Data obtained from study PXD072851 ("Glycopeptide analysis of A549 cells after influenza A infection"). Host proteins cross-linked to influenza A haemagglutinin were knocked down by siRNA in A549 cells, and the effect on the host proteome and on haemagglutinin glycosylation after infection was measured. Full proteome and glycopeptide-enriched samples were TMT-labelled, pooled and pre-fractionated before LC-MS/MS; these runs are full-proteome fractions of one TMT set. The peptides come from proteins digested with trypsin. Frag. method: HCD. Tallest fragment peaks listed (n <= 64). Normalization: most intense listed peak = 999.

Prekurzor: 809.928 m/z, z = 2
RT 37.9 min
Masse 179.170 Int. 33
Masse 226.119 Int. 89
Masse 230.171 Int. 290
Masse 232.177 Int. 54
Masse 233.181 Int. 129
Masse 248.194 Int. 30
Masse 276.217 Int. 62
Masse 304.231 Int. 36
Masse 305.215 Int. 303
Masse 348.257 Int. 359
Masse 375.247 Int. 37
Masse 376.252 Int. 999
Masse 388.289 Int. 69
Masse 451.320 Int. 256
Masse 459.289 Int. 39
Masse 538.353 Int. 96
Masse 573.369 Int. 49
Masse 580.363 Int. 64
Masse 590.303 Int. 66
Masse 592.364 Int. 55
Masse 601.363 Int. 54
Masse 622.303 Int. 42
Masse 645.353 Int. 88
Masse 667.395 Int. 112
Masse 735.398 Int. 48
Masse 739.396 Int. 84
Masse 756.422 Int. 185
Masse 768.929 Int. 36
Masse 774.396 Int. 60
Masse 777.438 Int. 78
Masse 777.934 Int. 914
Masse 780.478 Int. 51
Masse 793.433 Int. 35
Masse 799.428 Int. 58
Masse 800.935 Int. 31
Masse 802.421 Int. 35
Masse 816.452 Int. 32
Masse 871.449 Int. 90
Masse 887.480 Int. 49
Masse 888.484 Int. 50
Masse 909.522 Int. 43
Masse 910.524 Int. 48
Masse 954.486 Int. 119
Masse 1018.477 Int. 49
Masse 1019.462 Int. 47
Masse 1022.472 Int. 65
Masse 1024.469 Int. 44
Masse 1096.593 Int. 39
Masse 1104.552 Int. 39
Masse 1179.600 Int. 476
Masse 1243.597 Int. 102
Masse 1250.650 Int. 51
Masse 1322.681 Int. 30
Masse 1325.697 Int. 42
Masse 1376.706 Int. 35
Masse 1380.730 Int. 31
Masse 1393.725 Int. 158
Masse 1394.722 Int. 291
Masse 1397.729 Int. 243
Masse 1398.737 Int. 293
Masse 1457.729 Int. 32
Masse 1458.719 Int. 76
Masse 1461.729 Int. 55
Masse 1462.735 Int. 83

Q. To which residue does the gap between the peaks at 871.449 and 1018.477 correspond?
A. Between the peaks lies a gap of 147.028, matching methionine (M) with oxidation, for which the residue mass is 147.035.

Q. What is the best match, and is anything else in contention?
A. [+304.2071]-APQM[+15.9949]DW[+31.9898]SK[+304.2071]
Est. probability: 90%

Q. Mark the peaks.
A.
376.252,b1
1179.600,y7-64
348.257,a1
305.215,cleaved tag
451.320,y1
756.422,y3
954.486,y5-64
1243.597,y7
538.353,y2
871.449,y4
739.396,y3-17
590.303,y7-64^2+
799.428,b5-64
601.363,b3
573.369,a3
1018.477,y5
622.303,y7^2+

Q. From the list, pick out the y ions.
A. y1, y2, y3, y4, y5 and y7.

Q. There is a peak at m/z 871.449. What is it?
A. The peak at m/z 871.449 comes from y4, that is, the last 4 residues (DWSK), charge 1+.